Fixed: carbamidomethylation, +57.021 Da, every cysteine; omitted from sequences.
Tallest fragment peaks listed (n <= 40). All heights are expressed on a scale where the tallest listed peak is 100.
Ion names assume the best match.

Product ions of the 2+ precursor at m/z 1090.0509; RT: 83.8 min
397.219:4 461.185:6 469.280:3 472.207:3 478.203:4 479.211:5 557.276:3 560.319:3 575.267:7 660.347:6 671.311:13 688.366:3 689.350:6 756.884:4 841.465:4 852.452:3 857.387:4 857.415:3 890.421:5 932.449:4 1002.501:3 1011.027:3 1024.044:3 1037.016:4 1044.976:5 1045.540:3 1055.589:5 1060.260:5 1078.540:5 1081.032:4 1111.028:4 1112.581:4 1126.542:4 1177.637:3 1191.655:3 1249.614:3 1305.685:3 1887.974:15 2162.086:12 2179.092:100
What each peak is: y10 (1078.54); y11 +V (1177.64); y12 +Q (1305.69); y16 (1887.97); b3 +QYW (478.20); b4 +P (575.27); b7 +IWQ (1002.50); b3-NH3 (461.19); b5-NH3 (671.31); b6-NH3 (857.39); precursor-H2O²⁺ (1081.03); precursor (2179.09)
Assignment: QYWPIWQVFIDGSNGQLK, 0.90
PTMs: none
Monoisotopic mass: 2178.0898 Da
Error: -1.2 ppm
Precursor neutral mass: 2178.087 Da
Stretches of unproven order: Q1-Y2, I5-W6, F9-K18

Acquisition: The sample material stems from Flavobacterium johnsoniae. Experimental condition: medium: CYE medium. The peptides come from proteins digested with trypsin. Spectrometer: timsTOF Pro.